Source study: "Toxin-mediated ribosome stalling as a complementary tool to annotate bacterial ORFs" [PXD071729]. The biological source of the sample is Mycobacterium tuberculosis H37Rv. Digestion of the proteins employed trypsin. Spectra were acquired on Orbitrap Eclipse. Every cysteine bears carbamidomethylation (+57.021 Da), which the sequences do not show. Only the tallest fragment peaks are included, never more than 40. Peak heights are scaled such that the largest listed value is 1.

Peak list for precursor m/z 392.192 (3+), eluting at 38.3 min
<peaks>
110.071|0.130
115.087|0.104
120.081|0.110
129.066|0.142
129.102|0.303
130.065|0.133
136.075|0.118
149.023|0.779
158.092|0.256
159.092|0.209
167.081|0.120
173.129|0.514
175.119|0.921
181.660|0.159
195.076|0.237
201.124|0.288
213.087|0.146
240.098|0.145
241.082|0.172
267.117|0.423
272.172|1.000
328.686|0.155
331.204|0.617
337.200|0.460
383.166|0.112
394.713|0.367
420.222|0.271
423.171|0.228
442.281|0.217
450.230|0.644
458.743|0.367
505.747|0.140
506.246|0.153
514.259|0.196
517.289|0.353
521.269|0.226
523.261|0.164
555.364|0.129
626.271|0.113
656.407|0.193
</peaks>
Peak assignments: y1 +R at 175.119, y3 +GV at 331.204, y4 +W at 517.289, y5++ +R at 337.200, y6++ +D at 394.713, y7++ +Q at 458.743, y8++ +E at 523.261, y1-NH3 at 158.092, y5-NH3++ at 328.686, y7-NH3++ at 450.230, y8-H2O++ at 514.259, b2-H2O at 241.082, Imm-W at 159.092
Interpretation: EEQDRWGVR
Est. probability: 99%
Other contenders: none close
PTMs: none; Calculated monoisotopic mass: 1173.5527 Da; Cleavages seen: 7 of 8; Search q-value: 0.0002; Protein: Probable beta-ketoacyl CoA thiolase FadA3 (fadA3, O53422); Location: 188-196; Observed mass: 1173.554 Da; Order taken from the database: G7-V8